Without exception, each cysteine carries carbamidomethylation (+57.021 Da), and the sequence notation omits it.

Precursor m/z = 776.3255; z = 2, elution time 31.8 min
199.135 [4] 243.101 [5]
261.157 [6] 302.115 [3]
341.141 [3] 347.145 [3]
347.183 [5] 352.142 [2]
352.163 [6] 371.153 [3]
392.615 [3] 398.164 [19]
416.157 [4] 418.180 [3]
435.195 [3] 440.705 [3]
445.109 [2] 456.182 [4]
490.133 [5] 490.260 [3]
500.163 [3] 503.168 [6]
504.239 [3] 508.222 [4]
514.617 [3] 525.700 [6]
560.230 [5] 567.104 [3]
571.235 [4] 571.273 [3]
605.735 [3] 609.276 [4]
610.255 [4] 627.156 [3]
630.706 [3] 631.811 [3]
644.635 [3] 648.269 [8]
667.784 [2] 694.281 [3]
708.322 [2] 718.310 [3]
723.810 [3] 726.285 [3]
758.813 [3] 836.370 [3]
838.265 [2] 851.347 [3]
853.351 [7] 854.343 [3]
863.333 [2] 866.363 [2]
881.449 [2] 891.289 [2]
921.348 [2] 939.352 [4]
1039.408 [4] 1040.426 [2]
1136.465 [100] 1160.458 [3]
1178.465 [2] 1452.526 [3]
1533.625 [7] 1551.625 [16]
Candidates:
* EAGGTPGENMTMDNK, 90%
Mods: none
Formula: C60H98N18O26S2
Mass error: +1.5 ppm
Bonds covered: 4 of 14
Protein: Uncharacterized protein YdjY (ydjY, P76220)
Location: 104-118
Organism: Escherichia coli
Precursor neutral mass: 1550.636 Da
Marked peaks: 261.157 y(2) | 853.351 y(7) | 1039.408 y(9) | 1136.465 y(10) | 418.180 y(7)-H2O++ | 560.230 y(10)-NH3++ | 610.255 y(11)-H2O++ | 667.784 y(13)-NH3++ | 398.164 b(5)-H2O

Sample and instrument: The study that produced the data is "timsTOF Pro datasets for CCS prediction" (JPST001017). Organism: Escherichia coli. Protease for the digest: trypsin. The mass spectrometer used for acquisition was timsTOF Pro.